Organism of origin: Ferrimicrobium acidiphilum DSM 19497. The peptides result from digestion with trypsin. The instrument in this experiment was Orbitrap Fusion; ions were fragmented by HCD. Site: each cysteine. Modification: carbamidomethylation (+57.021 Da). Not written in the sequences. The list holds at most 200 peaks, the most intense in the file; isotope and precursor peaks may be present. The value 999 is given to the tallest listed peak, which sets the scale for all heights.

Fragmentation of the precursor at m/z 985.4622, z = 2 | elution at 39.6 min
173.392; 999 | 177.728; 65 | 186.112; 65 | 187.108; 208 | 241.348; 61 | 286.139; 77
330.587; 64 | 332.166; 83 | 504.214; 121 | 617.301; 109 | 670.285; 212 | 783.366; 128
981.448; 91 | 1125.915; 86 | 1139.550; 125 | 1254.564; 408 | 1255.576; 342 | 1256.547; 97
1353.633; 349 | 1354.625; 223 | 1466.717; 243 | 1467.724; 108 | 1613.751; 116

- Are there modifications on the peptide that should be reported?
  Yes; oxidation on M5.

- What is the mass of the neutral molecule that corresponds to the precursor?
  Neutral mass = 2 × (m/z − 1.00728) = 1968.910 Da.

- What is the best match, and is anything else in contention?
  1) GDLAM(ox)LVDENLIHGSDSPA (0.99)

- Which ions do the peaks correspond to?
  y2 187.108, b3 286.139, LAM(ox) internal 332.166, b5 504.214, b6 617.301, y7 670.285, y8 783.366, y12 1254.564, y12 13C 1255.576, y13 1353.633, y13 13C 1354.625, y14 1466.717, y14 13C 1467.724, y15 1613.751

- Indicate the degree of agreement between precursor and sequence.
  The expected m/z is 985.4622, making the error 0.0 ppm.

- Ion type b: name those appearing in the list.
  b3, b5 and b6.

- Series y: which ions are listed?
  y2, y7, y8, y12, y13, y14 and y15.

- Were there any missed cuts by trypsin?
  The peptide contains none.